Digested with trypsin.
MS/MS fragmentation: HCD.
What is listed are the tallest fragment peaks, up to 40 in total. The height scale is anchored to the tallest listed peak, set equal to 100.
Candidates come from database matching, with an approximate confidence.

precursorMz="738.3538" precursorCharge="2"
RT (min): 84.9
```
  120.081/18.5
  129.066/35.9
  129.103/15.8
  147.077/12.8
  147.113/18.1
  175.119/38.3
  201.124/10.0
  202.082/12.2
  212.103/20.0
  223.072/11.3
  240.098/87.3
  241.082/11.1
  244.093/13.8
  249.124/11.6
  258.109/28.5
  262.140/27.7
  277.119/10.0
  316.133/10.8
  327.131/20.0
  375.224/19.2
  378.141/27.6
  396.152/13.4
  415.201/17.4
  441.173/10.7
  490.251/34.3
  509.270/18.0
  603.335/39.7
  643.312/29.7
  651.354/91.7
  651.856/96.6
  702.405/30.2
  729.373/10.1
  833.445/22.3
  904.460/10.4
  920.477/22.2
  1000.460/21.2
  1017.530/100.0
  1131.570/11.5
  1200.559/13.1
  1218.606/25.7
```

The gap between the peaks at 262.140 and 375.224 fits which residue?
The separation is 113.084, consistent with leucine or isoleucine (L/I) at residue mass 113.084.

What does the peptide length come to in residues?
13 residues long.

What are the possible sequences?
EQSNPSMVLDIDK
Match confidence: very strong

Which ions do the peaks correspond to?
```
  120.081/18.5 ?
  129.066/35.9 ?
  129.103/15.8 y1-H2O
  147.077/12.8 ?
  147.113/18.1 y1
  175.119/38.3 ?
  201.124/10.0 ?
  202.082/12.2 int(SN)
  212.103/20.0 int(NP)
  223.072/11.3 ?
  240.098/87.3 b2-H2O
  241.082/11.1 b2-NH3
  244.093/13.8 ?
  249.124/11.6 ?
  258.109/28.5 b2
  262.140/27.7 y2
  277.119/10.0 ?
  316.133/10.8 int(PSM)
  327.131/20.0 b3-H2O
  375.224/19.2 y3
  378.141/27.6 ?
  396.152/13.4 ?
  415.201/17.4 int(PSMV)
  441.173/10.7 b4-H2O
  490.251/34.3 y4
  509.270/18.0 y9 2+
  603.335/39.7 y5
  643.312/29.7 int(PSMVLD)
  651.354/91.7 ?
  651.856/96.6 ?
  702.405/30.2 y6
  729.373/10.1 ?
  833.445/22.3 y7
  904.460/10.4 ?
  920.477/22.2 y8
  1000.460/21.2 ?
  1017.530/100.0 y9
  1131.570/11.5 y10
  1200.559/13.1 ?
  1218.606/25.7 y11
```

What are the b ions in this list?
b2.

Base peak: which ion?
The peak at m/z 1017.530 is assigned to y9, which represents the last 9 residues (PSMVLDIDK), charge 1+.

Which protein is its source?
Rho-associated protein kinase 1 (ROCK1, Q13464), residues 1160 to 1172.

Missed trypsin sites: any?
None present.